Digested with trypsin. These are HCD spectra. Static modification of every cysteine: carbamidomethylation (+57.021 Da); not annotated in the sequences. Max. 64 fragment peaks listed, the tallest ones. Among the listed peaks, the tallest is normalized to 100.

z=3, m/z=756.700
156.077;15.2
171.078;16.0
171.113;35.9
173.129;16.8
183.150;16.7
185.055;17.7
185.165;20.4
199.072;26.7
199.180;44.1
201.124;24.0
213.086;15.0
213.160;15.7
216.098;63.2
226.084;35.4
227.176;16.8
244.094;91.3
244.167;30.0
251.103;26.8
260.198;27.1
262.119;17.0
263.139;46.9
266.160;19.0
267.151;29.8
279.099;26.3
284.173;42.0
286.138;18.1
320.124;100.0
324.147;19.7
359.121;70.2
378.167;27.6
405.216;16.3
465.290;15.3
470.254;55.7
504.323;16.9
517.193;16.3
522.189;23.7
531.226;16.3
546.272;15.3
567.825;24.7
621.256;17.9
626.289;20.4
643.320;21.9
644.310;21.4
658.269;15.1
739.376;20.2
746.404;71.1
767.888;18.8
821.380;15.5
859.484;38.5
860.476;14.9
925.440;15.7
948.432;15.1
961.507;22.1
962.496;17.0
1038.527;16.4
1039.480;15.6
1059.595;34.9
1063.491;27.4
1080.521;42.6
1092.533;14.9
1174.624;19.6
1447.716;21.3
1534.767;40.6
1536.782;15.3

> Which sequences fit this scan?
NEDYVISGSEDSLIYIWHK (99%)

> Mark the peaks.
216.098 = a2, 226.084 = b2-H2O, 244.094 = b2, 267.151 = y2-NH3, 284.173 = y2, 359.121 = b3, 378.167 = internal-DYV, 470.254 = y3, 522.189 = b4, 621.256 = b5, 746.404 = y5, 767.888 = y13^2+, 821.380 = b7, 859.484 = y6, 1059.595 = y8, 1174.624 = y9, 1447.716 = y12, 1534.767 = y13